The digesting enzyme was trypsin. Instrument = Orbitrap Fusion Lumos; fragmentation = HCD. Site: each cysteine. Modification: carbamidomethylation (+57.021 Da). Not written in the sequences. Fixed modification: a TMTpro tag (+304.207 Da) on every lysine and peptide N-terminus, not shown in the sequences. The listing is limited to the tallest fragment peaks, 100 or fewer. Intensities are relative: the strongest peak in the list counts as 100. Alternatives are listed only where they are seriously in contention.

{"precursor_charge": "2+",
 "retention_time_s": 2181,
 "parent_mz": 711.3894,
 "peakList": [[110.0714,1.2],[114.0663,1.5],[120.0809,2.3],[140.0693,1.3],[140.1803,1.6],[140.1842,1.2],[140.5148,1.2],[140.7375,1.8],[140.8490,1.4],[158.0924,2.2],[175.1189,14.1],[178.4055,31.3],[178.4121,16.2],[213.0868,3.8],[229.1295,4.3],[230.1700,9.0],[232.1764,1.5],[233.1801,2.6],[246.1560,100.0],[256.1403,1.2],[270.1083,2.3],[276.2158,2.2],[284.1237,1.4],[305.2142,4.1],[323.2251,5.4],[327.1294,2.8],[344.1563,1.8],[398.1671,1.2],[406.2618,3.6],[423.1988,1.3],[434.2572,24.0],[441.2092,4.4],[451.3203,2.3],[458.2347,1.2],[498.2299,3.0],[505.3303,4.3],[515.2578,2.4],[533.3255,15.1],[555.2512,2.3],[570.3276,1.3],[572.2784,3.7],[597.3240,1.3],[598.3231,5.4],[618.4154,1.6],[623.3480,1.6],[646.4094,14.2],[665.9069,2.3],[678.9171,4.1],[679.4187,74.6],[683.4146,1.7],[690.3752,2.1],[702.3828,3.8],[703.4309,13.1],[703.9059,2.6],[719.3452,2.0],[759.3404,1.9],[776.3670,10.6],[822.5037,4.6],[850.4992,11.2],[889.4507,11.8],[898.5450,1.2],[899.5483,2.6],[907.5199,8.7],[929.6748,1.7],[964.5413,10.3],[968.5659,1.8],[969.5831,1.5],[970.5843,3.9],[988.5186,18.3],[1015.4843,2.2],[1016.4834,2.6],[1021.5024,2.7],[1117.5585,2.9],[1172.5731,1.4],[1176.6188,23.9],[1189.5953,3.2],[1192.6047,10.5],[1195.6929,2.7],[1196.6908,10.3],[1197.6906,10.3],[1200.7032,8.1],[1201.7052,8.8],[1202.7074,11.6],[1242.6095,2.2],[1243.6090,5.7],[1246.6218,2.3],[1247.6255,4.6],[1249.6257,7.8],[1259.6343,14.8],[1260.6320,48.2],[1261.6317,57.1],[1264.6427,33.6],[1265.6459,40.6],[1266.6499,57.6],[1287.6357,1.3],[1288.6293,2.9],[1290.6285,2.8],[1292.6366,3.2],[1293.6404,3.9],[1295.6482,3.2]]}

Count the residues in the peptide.
The peptide is 11 residues long.

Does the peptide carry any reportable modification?
None to report.

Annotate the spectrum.
y1: 175.12
y2: 246.16
y4: 458.23
y5: 515.26
y6: 572.28
y7: 719.35
y8: 776.37
y9: 889.45
y10: 988.52
b1: 434.26
b2: 533.33
b3: 646.41
b4: 703.43
b5: 850.50
b6: 907.52
b7: 964.54
b9: 1176.62
y1-NH3: 158.09
y2-NH3: 229.13
y3-NH3: 344.16
y4-NH3: 441.21
y5-NH3: 498.23
y6-NH3: 555.25
y8-NH3: 759.34
a1: 406.26
a2: 505.33
a3: 618.42
a5: 822.50
parent-H2O 2+: 702.38
internal-GPD: 270.11
internal-PDA: 284.12
internal-GGPD: 327.13
immonium F: 120.08
whole tag: 305.21

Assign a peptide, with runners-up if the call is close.
EVLGFGGPDAR, 99%

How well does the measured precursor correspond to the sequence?
theoretical_mz=711.3890; error=+0.5 ppm.

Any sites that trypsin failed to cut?
Missed sites: 0.

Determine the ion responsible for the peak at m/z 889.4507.
Peak at m/z 889.4507, assigned y9: the last 9 residues (LGFGGPDAR), charge 1+.

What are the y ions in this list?
y1, y2, y4, y5, y6, y7, y8, y9 and y10.